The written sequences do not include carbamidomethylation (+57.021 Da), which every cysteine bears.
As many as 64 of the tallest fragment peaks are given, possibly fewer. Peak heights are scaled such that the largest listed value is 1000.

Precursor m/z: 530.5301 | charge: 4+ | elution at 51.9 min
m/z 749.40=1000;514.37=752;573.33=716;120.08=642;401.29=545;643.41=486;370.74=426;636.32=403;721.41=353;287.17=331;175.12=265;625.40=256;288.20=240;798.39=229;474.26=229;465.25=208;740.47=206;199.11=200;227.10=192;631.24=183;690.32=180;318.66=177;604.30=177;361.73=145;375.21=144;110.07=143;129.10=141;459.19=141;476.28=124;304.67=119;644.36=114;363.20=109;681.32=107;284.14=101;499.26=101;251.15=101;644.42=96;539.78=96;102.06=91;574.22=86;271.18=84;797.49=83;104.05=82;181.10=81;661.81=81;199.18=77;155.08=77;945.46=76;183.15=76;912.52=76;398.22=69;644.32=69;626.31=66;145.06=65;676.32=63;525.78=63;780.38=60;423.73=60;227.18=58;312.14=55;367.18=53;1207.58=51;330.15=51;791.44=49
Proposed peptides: {"DRNLHIPTMEN[+0.9840]GPELILR": "high, 99%"}
Elemental formula: C91H151N27O29S
Calculated mass: 2118.0892 Da
Error: +1.0 ppm
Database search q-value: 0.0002
Source protein: Branched-chain-amino-acid aminotransferase, mitochondrial (BCAT2, O15382)
Taxon: Homo sapiens
Observed mass: 2118.091 Da
Identified fragments:
m/z 749.40=1000 [b(6)];514.37=752 [y(4)];573.33=716 [unassigned];120.08=642 [unassigned];401.29=545 [y(3)];643.41=486 [y(5)];370.74=426 [y(6)^2+];636.32=403 [b(5)];721.41=353 [a(6)];287.17=331 [unassigned];175.12=265 [y(1)];625.40=256 [y(5)-H2O];288.20=240 [y(2)];798.39=229 [unassigned];474.26=229 [b(8)^2+];465.25=208 [b(8)-H2O^2+];740.47=206 [y(6)];199.11=200 [PT internal];227.10=192 [PE internal];631.24=183 [PTMEN[+0.9840]G internal];690.32=180 [b(12)^2+];318.66=177 [b(5)^2+];604.30=177 [b(10)^2+];361.73=145 [y(6)-H2O^2+];375.21=144 [b(6)^2+];110.07=143 [immonium H];129.10=141 [unassigned];459.19=141 [PTME internal];476.28=124 [unassigned];304.67=119 [unassigned];644.36=114 [unassigned];363.20=109 [unassigned];681.32=107 [b(12)-H2O^2+];284.14=101 [unassigned];499.26=101 [b(4)];251.15=101 [LH internal];644.42=96 [unassigned];539.78=96 [b(9)^2+];102.06=91 [immonium E];574.22=86 [PTMEN[+0.9840] internal];271.18=84 [y(2)-NH3];797.49=83 [y(7)];104.05=82 [immonium M];181.10=81 [PT-H2O internal];661.81=81 [b(11)^2+];199.18=77 [LI-CO internal];155.08=77 [GP internal];945.46=76 [unassigned];183.15=76 [unassigned];912.52=76 [y(8)];398.22=69 [unassigned];644.32=69 [unassigned];626.31=66 [unassigned];145.06=65 [unassigned];676.32=63 [unassigned];525.78=63 [unassigned];780.38=60 [unassigned];423.73=60 [b(7)^2+];227.18=58 [LI internal];312.14=55 [PTM-H2O internal];367.18=53 [unassigned];1207.58=51 [b(10)];330.15=51 [PTM internal];791.44=49 [unassigned]

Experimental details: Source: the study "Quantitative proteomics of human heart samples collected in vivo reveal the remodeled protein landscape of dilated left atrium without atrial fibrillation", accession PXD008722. The sample was taken from Homo sapiens. Recorded for this sample: material: right atrium biopsy; clinical group: mitral valve regurgitation; fraction: 7. The protein sample was treated with trypsin for digestion. Spectra were acquired by HCD fragmentation; the instrument was Q Exactive.